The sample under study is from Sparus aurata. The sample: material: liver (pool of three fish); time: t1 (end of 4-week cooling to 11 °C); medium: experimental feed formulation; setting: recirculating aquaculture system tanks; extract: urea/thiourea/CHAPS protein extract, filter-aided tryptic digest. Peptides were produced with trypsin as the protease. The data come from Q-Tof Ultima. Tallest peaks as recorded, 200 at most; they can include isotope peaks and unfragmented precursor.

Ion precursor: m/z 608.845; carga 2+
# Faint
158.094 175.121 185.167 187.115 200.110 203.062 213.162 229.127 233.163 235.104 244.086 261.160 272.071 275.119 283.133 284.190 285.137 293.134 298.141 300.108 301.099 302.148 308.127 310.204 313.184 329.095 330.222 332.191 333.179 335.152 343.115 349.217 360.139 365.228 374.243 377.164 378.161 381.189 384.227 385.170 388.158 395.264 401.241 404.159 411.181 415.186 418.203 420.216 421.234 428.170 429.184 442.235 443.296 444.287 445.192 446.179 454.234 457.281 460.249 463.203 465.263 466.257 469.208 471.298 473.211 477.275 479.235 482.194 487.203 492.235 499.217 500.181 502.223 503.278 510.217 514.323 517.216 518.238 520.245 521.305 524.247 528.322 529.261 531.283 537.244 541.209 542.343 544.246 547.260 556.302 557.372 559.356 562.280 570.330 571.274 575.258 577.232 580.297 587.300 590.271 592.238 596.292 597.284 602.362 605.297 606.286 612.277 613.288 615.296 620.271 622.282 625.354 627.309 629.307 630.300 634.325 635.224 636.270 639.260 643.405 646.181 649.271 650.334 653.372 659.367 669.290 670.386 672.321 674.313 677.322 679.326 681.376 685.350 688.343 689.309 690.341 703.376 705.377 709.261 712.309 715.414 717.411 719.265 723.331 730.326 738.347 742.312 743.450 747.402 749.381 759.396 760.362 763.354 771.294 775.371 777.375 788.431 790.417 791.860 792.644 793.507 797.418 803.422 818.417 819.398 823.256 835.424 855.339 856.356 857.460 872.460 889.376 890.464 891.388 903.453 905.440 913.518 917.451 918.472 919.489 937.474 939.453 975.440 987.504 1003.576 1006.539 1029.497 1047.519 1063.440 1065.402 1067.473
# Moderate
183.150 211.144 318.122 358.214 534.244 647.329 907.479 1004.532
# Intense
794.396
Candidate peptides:
* VIPLFIAQC(+57.02)R (prob. 0.99)
Modified residues: carbamidomethylation on C9
Chemical formula: C56H93N15O13S
Backbone bonds with an ion: 8 of 9
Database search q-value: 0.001
Residues whose order the peaks leave open: V1-I2
Interpreted peaks: {"794.40": "y6", "647.33": "y5", "1004.53": "y8", "534.24": "y4", "907.48": "y7", "211.14": "internal-IP", "358.21": "internal-PLF", "183.15": "internal-IP-CO", "318.12": "y2-NH3", "463.20": "y3", "185.17": "a2", "517.22": "y4-NH3", "233.16": "internal-LF-CO", "261.16": "internal-LF", "446.18": "y3-NH3", "777.38": "y6-NH3", "335.15": "y2", "175.12": "y1", "630.30": "y5-NH3", "471.30": "internal-IPLF", "213.16": "b2", "987.50": "y8-NH3", "332.19": "internal-FIA", "360.14": "internal-AQC(+57.02)", "313.18": "internal-IAQ", "670.39": "internal-PLFIAQ", "310.20": "b3", "890.46": "y7-NH3", "158.09": "y1-NH3", "460.25": "internal-FIAQ", "445.19": "y3-H2O", "473.21": "internal-IAQC(+57.02)", "374.24": "internal-LFI", "454.23": "y7++"}